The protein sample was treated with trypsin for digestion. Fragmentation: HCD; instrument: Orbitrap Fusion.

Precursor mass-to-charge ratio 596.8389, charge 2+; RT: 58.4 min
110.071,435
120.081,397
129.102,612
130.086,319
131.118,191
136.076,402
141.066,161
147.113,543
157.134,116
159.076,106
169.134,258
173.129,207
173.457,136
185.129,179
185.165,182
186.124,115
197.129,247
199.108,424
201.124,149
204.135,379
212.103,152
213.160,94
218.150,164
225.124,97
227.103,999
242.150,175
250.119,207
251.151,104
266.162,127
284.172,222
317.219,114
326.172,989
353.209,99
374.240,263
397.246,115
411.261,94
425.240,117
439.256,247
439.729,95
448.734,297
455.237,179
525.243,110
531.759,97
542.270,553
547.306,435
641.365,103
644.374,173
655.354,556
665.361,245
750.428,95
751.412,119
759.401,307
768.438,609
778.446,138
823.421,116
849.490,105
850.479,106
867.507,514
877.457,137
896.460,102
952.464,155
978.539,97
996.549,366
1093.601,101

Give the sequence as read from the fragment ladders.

Precursor m/z = 596.8389, charge = 2+, neutral mass = 1191.663 Da.

y ladder, read from the C-terminal end, beginning with water plus a proton (19.018):
y1 147.113: +128.095 = K
y2 284.172: +137.059 = H
y4 455.237: +171.065 = a gap that may be G + N (this step gives no order)
y5 542.270: +87.033 = S
y6 655.354: +113.084 = L/I
y7 768.438: +113.084 = L/I
y8 867.507: +99.069 = V
y9 996.549: +129.042 = E
y10 1093.601: +97.052 = P
Last y ion to MH+: 99.07 = V

Start at 1.007 (a proton) and follow the b series from the N-terminus:
b2 197.129: +196.122 = a gap that may be P + V (this step gives no order)
b3 326.172: +129.043 = E
b4 425.240: +99.068 = V

Combined: VPEVLLS(171.065 Da)HK. These steps give only the mass of each gap. L stands for leucine or isoleucine, which have the same mass.

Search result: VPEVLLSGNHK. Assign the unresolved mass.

GN accounts for the 171.065 gap (calc. 171.064).
Its calculated mass is 1191.661 Da, and the precursor gives 1191.663.

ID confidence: high
Identified fragments:
y1+	147.113
y2+	284.172
y4+	455.237
y5+	542.270
y6+	655.354
y7+	768.438
y8+	867.507
y9+	996.549
y10+	1093.601
y10++	547.306
b2+	197.129
b3+	326.172
b4+	425.240
y1-H2O+	129.102
y1-NH3+	130.086
y2-H2O+	266.162
y5-NH3+	525.243
y7-H2O+	750.428
y7-NH3+	751.412
y8-H2O+	849.490
y8-NH3+	850.479
y9-H2O+	978.539
a2+	169.134
a4+	397.246
internal LS-CO	173.129
internal VL-CO	185.165
internal PE-CO	199.108
internal LS	201.124
internal VL	213.160
internal PE	227.103
internal PEVL	439.256
Imm-H	110.071